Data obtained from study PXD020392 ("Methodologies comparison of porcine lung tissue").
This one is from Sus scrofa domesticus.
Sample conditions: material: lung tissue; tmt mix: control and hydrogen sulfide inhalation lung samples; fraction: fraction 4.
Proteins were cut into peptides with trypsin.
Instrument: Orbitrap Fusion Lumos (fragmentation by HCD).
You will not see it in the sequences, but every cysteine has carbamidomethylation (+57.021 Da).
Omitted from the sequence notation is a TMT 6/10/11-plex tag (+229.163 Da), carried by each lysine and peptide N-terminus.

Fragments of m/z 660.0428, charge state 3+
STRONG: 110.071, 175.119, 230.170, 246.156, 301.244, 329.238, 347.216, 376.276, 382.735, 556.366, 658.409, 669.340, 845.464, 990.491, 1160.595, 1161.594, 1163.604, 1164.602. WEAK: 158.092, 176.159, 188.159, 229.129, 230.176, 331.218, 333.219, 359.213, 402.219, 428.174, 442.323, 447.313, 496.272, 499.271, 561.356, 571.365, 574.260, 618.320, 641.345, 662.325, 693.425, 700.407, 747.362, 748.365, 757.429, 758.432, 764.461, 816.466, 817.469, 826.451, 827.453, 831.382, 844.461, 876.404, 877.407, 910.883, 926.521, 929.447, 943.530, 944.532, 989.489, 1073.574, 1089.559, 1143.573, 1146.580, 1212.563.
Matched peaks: 376.276 -> y1 | 447.313 -> y2 | 561.356 -> y3 | 658.409 -> y4 | 442.323 -> b2 | 556.366 -> b3 | 693.425 -> b4 | 347.216 -> b4²⁺ | 764.461 -> b5 | 382.735 -> b5²⁺ | 110.071 -> H immonium | 230.170 -> whole tag
Peptide call: IVNHAVVNEDPNAK - 98%
Molecular formula: C81[13C]8H146N22[15N]2O26; Calculated mass: 1977.1049 Da; Precursor mass error: +0.8 ppm; Matched intensity: 33%; Cleavages seen: 8 of 13; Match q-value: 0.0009; Neutral mass: 1977.107 Da
Likely also present: VLEEGSVEAR, 2+, precursor 659.36. Ions: 175.119 -> y1 | 246.156 -> y2 | 571.365 -> b3 | 618.320 -> y6 | 700.407 -> b4 | 747.362 -> y7 | 757.429 -> b5 | 844.461 -> b6 | 876.404 -> y8 | 943.530 -> b7 | 989.489 -> y9